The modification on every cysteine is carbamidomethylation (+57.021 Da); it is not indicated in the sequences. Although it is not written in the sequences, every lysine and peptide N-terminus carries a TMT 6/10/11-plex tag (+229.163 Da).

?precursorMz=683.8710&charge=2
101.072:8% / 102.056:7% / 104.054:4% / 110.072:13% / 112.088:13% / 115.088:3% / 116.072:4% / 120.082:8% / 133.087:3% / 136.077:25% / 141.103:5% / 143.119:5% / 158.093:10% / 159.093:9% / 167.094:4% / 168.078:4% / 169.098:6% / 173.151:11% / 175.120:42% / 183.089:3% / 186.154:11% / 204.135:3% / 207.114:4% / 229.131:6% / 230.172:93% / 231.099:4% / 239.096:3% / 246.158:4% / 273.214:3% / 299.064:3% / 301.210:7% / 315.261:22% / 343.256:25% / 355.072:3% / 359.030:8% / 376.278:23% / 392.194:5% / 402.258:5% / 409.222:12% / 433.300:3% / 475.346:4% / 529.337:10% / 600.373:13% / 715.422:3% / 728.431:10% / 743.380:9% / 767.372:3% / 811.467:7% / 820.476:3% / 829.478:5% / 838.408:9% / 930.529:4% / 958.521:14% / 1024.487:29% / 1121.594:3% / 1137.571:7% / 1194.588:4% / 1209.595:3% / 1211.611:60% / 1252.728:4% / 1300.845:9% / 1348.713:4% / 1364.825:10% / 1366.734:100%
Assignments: 175.120 is y1; 246.158 is y2; 409.222 is y3; 767.372 is y6; 838.408 is y7; 1024.487 is y8; 343.256 is b1; 529.337 is b2; 600.373 is b3; 728.431 is b4; 829.478 is b5; 958.521 is b6; 1121.594 is b7; 158.093 is y1-17; 229.131 is y2-17; 392.194 is y3-17; 811.467 is b5-18; 315.261 is a1; 930.529 is a6; 1366.734 is p; 101.072 is imm(Q); 102.056 is imm(E); 112.088 is imm(R-17); 136.077 is imm(Y); 159.093 is imm(W); 230.172 is whole tag
First choice: IWAQTEYAR (secure, 99%)
Mods: only the fixed ones; Molecular formula: C60[13C]4H96N15[15N]O17; Monoisotopic mass: 1365.7244 Da; Explained intensity: 64%; Cleavages seen: 8 of 8; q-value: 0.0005; Protein: Mannose-6-phosphate isomerase (H16_B1152, Q0K231); Location: 293-301; Stretches of unproven order: none

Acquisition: The sample was prepared from Cupriavidus necator H16. Conditions of this sample: strain: H16; material: cells. Proteins were cut into peptides with trypsin. The data come from Q Exactive. These are deconvoluted peaks, so an ion of higher charge, the precursor included, can appear at its 1+ m/z.